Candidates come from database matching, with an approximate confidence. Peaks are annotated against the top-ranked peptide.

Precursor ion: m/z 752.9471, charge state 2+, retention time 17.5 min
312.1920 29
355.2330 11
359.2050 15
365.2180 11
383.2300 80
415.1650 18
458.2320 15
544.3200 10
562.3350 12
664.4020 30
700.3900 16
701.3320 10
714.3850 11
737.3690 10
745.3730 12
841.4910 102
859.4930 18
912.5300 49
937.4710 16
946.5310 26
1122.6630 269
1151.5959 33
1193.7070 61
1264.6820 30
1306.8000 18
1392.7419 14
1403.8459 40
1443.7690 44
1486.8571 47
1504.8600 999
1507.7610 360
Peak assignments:
* 359.2050 = y3 +PSR
* 544.3200 = y5 +GK
* 841.4910 = y8 +PSL
* 912.5300 = y9 +A
* 1122.6630 = y11 +PL
* 1193.7070 = y12 +A
* 1306.8000 = y13 +L
* 1403.8459 = y14 +P
* 312.1920 = b3 +TPL
* 383.2300 = b4 +A
* 664.4020 = b7 +PLA
* 365.2180 = b4-H2O
* 355.2330 = a4
Candidate peptides:
1. TPLAPLAPSLGKPSR (0.99)
Mods: none
Formula: C68H117N19O19
Calculated mass: 1503.8773 Da
Intensity explained: 30%
Protein match: Neuron navigator 1 (Nav1, Q8CH77)
Protein positions: 162-176
Protein's organism: Mus musculus
Stretches of unproven order: P5-L6, P8-L10, G11-K12, P13-R15

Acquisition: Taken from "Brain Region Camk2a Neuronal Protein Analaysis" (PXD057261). Sample from Mus musculus. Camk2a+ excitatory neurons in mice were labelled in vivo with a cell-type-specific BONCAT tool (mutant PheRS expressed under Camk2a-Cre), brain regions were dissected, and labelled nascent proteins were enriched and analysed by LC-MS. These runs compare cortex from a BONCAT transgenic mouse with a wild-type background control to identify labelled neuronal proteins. Brain tissue sonicated in urea/SDS lysis buffer, lipid and nucleic acid removal, pre-clearing, enrichment of azide-labelled proteins on DBCO agarose beads, digestion, desalting; nanoElute C18 25 cm, 32 min gradient, timsTOF Pro DDA-PASEF. The sample was digested using trypsin. Instrument used: timsTOF Pro.